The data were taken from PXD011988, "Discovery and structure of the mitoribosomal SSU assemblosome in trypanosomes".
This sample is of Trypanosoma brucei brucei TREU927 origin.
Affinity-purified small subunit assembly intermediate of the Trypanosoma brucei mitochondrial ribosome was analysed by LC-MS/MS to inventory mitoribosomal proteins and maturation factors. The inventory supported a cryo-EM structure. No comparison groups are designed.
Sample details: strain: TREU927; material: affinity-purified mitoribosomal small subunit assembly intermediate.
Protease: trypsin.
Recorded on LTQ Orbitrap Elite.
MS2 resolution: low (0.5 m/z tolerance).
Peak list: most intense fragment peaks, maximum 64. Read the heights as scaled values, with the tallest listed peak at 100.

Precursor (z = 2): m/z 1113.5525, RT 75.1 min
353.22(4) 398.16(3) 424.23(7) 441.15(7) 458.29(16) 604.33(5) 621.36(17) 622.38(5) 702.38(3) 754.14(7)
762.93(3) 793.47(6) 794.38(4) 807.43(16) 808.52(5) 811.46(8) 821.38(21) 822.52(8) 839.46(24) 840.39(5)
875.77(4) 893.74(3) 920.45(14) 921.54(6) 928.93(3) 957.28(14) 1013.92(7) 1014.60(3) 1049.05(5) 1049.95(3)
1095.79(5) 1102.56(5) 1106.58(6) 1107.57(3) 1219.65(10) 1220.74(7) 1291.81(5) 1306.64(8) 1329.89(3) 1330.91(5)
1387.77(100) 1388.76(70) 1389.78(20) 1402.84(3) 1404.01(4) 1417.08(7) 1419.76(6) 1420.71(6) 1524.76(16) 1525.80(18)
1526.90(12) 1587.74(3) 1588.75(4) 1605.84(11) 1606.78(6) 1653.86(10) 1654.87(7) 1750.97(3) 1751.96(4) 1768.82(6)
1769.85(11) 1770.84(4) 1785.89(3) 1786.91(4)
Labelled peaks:
y3 458.29
y4 621.36
y5 807.43
y6 920.45
y7 1106.58
y8 1219.65
y10 1387.77
y11 1524.76
y11++ 762.93
y12 1653.86
y15++ 957.28
y17++ 1049.05
b7 702.38
b8 839.46
b12 1306.64
b13 1419.76
b14 1605.84
b15 1768.82
y4-NH3 604.33
b4-H2O 353.22
b5-H2O 424.23
b8-H2O 821.38
b11-H2O 1102.56
b14-H2O 1587.74
b14-NH3 1588.75
b15-H2O 1750.97
a8 811.46
y4 13C 622.38
y5 13C 808.52
b8-H2O 13C 822.52
b8 13C 840.39
y6 13C 921.54
y7 13C 1107.57
y8 13C 1220.74
y10 13C 1388.76
b13 13C 1420.71
y11 13C 1525.80
b14 13C 1606.78
y12 13C 1654.87
ID: EAIGAMEHPAIWLWYPWR (confident)
PTMs: none
Chemical formula: C108H148N26O24S
Intensity explained: 78%
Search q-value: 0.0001
Protein: Uncharacterized protein (TB927.1.1200, Q4GZ99)
Position in protein: 63-80
Neutral mass: 2225.090 Da